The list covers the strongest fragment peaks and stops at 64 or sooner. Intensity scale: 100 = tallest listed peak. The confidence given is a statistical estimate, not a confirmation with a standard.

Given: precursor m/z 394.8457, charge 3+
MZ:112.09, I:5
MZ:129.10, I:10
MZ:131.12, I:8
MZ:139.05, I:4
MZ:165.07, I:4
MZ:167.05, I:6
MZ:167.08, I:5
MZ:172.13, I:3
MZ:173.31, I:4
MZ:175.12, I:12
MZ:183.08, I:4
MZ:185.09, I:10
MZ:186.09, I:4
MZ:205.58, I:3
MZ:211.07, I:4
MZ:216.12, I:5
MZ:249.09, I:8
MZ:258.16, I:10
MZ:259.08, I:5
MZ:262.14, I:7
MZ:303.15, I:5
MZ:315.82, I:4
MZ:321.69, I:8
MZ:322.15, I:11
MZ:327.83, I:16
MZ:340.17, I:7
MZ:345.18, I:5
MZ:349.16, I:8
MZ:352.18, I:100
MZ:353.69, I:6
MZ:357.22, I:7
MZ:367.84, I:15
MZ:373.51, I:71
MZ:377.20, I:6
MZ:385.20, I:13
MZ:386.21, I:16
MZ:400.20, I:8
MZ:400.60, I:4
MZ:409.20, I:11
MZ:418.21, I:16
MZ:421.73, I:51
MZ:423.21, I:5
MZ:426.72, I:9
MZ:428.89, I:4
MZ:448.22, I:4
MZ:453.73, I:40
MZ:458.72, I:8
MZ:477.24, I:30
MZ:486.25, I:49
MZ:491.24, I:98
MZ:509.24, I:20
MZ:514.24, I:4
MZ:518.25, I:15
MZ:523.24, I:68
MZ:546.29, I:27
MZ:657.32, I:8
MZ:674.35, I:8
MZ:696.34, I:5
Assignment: M[Oxidation]EAEREVM[Oxidation]R
Posterior probability: 99%
Chemical formula: C45H79N15O18S2; Monoisotopic mass: 1181.5169 Da; Mass error: -1.4 ppm; Matched intensity: 40%; Cleavages seen: 6 of 8; Protein match: Complexin-1 (Cplx1, P63040); Location: 55-63; Species: Mus musculus
Assignments:
112.09  imm(R-NH3)
175.12  y1
249.09  a2
258.16  y2-CH4SO
259.08  b2-H2O
321.69  y5-CH4SO++
322.15  y2
353.69  y5++
357.22  y3-CH4SO
373.51  precursor-CH4SO+++
386.21  y6-CH4SO++
409.20  y6-H2O++
418.21  y6++
421.73  y7-CH4SO++
453.73  y7++
486.25  y8-CH4SO++
509.24  y8-H2O++
518.25  y8++

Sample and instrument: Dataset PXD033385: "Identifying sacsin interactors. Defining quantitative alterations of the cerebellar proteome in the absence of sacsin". The study's record names Homo sapiens and Mus musculus. Sample conditions: strain: C57BL/6; material: cerebellum; genotype: wild type; extract: whole tissue lysate (8 M urea); method: Orbitrap Exploris 480. Digestion enzyme: trypsin. The spectra were recorded with HCD fragmentation.